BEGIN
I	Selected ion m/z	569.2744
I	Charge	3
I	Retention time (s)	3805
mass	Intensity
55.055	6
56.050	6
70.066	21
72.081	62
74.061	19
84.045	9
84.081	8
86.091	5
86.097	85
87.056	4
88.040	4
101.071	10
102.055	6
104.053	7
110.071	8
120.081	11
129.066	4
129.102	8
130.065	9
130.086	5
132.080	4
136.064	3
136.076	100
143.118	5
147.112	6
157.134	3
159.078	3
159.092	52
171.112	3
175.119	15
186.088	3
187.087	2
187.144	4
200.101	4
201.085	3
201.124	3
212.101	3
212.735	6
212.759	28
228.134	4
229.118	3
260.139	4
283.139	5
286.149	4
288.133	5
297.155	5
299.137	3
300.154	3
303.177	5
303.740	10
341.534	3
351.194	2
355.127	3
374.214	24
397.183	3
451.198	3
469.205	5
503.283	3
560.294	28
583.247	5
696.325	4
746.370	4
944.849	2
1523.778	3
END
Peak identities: 175.119 y1 +R | 303.177 y2 +Q | 374.214 y3 +A | 560.294 y4 +W | 746.370 y5 +W | 212.101 b2 +NP | 397.183 b4 +GQ | 583.247 b6 +AD | 696.325 b7 +I | 286.149 y2-NH3 | 451.198 b5-NH3 | 87.056 a1 | 186.088 internal GQ | 200.101 internal QA | 201.124 internal DI-CO | 229.118 internal DI | 260.139 internal TW-CO | 283.139 internal PGQ | 288.133 internal TW | 300.154 internal ADI | 469.205 internal PGQAD | 70.066 imm(P) | 74.061 imm(T) | 84.045 imm(Q-NH3) | 86.097 imm(L/I) | 88.040 imm(D) | 101.071 imm(Q) | 136.076 imm(Y) | 159.092 imm(W)
Putative IDs: {"NPGQADIYTWWAQR": "confident, 99%"}
Molecular formula: C78H108N22O22
Monoisotopic mass: 1704.8009 Da
Intensity explained: 63%
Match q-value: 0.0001
Order not shown by the fragments: N1-P2, G3-Q4, A5-D6, Y8-T9

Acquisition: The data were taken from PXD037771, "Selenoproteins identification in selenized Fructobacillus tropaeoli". The specimen is from Fructobacillus tropaeoli. Sample conditions: strain: CRL 2034; material: cell-free extract; medium: MRSf; time: 24 h growth; extract: size-exclusion chromatography selenium peak fraction, trypsin digest. Protein digestion was performed with trypsin. Spectra were acquired by HCD fragmentation; the instrument was Q Exactive HF.